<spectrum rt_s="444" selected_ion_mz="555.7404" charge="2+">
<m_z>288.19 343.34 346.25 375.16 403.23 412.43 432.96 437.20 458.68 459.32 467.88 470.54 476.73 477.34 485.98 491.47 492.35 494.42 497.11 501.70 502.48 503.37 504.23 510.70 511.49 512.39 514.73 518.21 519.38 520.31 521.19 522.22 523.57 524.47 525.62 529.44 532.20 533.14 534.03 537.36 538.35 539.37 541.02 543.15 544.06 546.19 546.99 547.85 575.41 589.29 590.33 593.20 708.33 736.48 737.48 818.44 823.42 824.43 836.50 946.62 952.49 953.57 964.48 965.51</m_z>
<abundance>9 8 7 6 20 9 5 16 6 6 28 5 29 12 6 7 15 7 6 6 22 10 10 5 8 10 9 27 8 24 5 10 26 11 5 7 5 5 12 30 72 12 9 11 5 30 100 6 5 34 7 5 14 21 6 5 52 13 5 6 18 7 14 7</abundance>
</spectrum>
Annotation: 346.25 [y3], 403.23 [y4], 518.21 [y5], 589.29 [y6], 736.48 [y7], 823.42 [y8], 412.43 [y8^2+], 952.49 [y9], 476.73 [y9^2+], 512.39 [y10^2+], 288.19 [b3], 375.16 [b4], 522.22 [b5], 593.20 [b6], 708.33 [b7], 836.50 [b9], 964.48 [b10], 575.41 [b6-H2O], 818.44 [b9-H2O], 546.99 [prec-H2O^2+], 519.38 [y5 13C], 590.33 [y6 13C], 737.48 [y7 13C], 824.43 [y8 13C], 953.57 [y9 13C], 965.51 [b10 13C]
Possible sequences:
1. SAESM[+15.9949]ADGAQK - secure
Elemental formula: C42H71N13O20S; Calculated monoisotopic mass: 1109.4659 Da; Error: +0.3 ppm; Cleavages seen: 10 of 10; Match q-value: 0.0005; Source protein: Succinate--CoA ligase [ADP-forming] subunit beta (sucC, P80886); Position in protein: 370-380; Species: Bacillus subtilis; Measured neutral mass: 1109.466 Da

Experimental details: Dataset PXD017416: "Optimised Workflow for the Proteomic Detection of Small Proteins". Sample source (organism): Bacillus subtilis subsp. subtilis str. 168. Sample details: strain: 168 trp+; material: cells (intracellular proteins); extract: Lys-C digest; method: LTQ Orbitrap Elite, CID. Fragmentation technique: CID. Fragment tolerance: 0.5 m/z.